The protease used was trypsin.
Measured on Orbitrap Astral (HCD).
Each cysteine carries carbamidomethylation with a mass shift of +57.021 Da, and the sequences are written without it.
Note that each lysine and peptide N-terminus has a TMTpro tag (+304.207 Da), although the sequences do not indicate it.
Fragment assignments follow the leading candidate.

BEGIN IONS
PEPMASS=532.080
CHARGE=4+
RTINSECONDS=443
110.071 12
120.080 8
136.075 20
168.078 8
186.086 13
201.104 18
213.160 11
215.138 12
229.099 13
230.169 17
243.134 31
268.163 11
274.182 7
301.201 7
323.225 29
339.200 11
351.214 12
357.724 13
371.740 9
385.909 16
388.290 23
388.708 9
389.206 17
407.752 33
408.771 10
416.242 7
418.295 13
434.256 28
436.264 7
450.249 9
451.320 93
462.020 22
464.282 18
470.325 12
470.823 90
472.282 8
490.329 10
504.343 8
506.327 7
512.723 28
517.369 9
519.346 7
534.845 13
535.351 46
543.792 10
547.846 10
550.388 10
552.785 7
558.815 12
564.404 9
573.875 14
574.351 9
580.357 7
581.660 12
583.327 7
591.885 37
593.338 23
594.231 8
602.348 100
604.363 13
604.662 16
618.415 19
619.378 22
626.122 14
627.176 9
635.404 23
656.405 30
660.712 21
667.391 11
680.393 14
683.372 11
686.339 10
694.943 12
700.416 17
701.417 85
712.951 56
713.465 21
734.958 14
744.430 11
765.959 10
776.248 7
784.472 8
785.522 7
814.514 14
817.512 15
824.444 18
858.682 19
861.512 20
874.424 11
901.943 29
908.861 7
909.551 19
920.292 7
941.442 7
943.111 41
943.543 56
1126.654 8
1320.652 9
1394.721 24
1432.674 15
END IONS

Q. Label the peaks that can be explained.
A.
ion	m/z
b3	602.348
y1	451.320
y3(2+)	470.823
b4	701.417
b6	943.543
y7(2+)	712.951
y4(2+)	535.351
y5(2+)	591.885
y6(2+)	656.405
b1	434.256
PAV internal	268.163
a3	574.351

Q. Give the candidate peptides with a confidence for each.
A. EPAVLELEGKK
Conf.: 0.99

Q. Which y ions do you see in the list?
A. y1, y3, y4, y5, y6 and y7.